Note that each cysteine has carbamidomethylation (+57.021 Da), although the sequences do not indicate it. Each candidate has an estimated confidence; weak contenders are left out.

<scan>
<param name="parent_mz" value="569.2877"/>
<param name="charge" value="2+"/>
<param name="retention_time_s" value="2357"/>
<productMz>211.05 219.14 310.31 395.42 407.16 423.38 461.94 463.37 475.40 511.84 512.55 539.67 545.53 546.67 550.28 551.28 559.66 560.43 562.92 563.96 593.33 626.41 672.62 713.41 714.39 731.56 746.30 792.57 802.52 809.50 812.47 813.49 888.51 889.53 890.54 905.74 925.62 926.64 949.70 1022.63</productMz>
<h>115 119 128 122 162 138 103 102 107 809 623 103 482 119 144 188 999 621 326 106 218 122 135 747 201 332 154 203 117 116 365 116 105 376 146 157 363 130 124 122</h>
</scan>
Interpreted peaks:
545.53	y5
731.56	y6
802.52	y7
949.70	y8
475.40	y8++
407.16	b4
593.33	b5
546.67	y5 13C
Best match: STFAWGLEAR (confidence 0.90)
Modified residues: none; Chemical formula: C52H76N14O15; Mass error: -0.5 ppm; Cleavages seen: 4 of 9; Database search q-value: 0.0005; Measured neutral mass: 1136.561 Da

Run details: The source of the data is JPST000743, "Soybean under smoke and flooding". Sample conditions: organism: Glycine max. The proteins had been digested by trypsin. MS/MS acquired on LTQ Orbitrap. Fragments were measured at unit resolution, so match them within 0.5 m/z.